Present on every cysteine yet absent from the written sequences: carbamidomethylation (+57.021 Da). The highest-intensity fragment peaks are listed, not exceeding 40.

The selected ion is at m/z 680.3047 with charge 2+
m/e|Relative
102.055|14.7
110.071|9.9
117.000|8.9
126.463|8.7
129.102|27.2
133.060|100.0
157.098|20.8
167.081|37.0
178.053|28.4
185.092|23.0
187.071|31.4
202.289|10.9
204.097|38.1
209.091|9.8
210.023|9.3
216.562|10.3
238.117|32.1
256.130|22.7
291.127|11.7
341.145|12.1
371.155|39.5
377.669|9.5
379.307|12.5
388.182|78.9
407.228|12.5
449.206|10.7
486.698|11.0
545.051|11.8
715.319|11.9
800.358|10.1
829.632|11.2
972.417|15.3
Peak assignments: 133.060 is y1 +N, 204.097 is y2 +A, 291.127 is y3 +S, 388.182 is y4 +P, 715.319 is b6, 972.417 is b9 +GAE, 187.071 is y2-17, 371.155 is y4-17, 377.669 is b7-18^2+, 157.098 is internal PS-28, 167.081 is internal PS-18, 185.092 is internal PS, 238.117 is internal PSA-18, 256.130 is internal PSA, 102.055 is immonium E
Assignment: LKDDQDGAEPSAN
Assignment confidence: 0.90
Formula: C54H86N16O25
Calculated mass: 1358.5950 Da
Precursor error: -0.1 ppm
Matched intensity: 69%
From protein: Spermatogenesis-associated protein 20 (Spata20, Q80YT5)
Protein's organism: Mus musculus
Peptide ends: one end was not made by the enzyme

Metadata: Source organism: Mus musculus. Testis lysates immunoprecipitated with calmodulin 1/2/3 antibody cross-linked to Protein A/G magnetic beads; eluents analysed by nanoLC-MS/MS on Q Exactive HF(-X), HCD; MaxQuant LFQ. The sample: strain: C57BL/6J; material: testis; time: 8 weeks of age; extract: calmodulin immunoprecipitation eluate. The proteins underwent trypsin digestion. Instrument for these spectra: Q Exactive HF. Charge deconvolution was applied to those fragments whose charge was readable.